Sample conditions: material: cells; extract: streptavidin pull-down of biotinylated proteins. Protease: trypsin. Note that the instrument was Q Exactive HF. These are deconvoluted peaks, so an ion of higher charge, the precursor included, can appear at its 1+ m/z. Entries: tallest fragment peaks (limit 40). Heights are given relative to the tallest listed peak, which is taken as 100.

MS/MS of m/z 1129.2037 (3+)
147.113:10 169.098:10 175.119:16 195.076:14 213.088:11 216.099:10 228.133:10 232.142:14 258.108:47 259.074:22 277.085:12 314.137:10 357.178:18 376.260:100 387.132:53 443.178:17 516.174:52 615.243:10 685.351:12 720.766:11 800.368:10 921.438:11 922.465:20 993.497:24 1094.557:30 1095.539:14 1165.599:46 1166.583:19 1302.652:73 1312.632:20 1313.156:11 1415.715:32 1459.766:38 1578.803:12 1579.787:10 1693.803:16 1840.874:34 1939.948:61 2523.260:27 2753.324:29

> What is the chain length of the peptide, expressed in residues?
The peptide is 29 residues long.

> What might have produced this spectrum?
EM(+15.99)QEVETNLQEVVFDYLHATAYQNTALGR
Confidence in the match: 99%

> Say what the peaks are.
175.119 = y(1), 213.088 = b(2)-CH4SO, 216.099 = internal-TN, 228.133 = internal-NL, 232.142 = y(2), 258.108 = internal-QE, 259.074 = b(2)-H2O, 277.085 = b(2), 357.178 = internal-QEV, 387.132 = b(3)-H2O, 516.174 = b(4)-H2O, 615.243 = b(5)-H2O, 922.465 = y(8), 993.497 = y(9), 1094.557 = y(10), 1165.599 = y(11), 1302.652 = y(12), 1415.715 = y(13), 1578.803 = y(14), 1693.803 = y(15), 1840.874 = y(16), 1939.948 = y(17), 2523.260 = y(22), 2753.324 = y(24)

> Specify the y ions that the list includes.
y1, y2, y8, y9, y10, y11, y12, y13, y14, y15, y16, y17, y22 and y24.

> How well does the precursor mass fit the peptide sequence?
From the calculated m/z, 1129.2050, an error of -1.2 ppm follows.

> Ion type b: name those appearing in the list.
b2.